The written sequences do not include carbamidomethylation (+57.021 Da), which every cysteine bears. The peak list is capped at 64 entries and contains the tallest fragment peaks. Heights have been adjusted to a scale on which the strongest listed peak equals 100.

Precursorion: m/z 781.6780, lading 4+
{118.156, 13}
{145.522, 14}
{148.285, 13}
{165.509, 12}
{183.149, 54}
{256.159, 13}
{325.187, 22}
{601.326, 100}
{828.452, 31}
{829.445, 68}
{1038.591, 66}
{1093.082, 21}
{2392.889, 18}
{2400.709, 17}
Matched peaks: y5 at 601.326, b14++ at 829.445, y9 at 1038.591, y7 at 828.452, int PLN at 325.187
Possible sequences:
* KLNNLTFLYLDHNALESVPLNLPESLR - 60%

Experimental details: Species of origin: Homo sapiens. enzyme=trypsin. For these measurements the instrument was Q Exactive and fragmentation was done by HCD.